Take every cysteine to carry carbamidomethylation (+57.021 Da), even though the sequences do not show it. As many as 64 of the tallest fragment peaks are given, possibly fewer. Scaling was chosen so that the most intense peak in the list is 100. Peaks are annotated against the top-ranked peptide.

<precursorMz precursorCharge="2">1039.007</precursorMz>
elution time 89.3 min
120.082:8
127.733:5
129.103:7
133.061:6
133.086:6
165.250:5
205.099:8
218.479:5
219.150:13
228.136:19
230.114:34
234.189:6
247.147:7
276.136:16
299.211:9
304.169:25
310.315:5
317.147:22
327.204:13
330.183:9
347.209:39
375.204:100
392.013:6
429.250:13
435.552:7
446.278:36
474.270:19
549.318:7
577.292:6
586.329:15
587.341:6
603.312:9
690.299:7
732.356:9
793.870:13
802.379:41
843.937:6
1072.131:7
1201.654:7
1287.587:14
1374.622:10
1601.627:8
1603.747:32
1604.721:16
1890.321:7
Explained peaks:
m/z 133.061: y1 +N
m/z 230.114: y2 +P
m/z 317.147: y3 +S
m/z 603.312: y6 +ASK
m/z 732.356: y7 +E
m/z 1603.747: y16
m/z 802.379: y16^2+
m/z 247.147: b2 +VF
m/z 304.169: b3 +G
m/z 375.204: b4 +A
m/z 474.270: b5 +V
m/z 793.870: y16-17^2+
m/z 219.150: a2
m/z 347.209: a4
m/z 446.278: a5
m/z 205.099: int. FG
m/z 228.136: int. GAV
m/z 276.136: int. FGA
m/z 120.082: imm. F
Sequence: VFGAVPGSEEASTLEASKSPN
Posterior probability: 0.90
Mods: none | Elemental formula: C89H141N23O34 | Monoisotopic mass: 2076.0011 Da | Intensity explained: 68% | Backbone bonds with an ion: 9 of 20 | Cleavage: one end was not made by the enzyme | Residues whose order the peaks leave open: V1-F2, P6-L14, A16-K18

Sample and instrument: Sample from Marchantia polymorpha. enzyme=trypsin. Data were collected with HCD fragmentation on Q Exactive.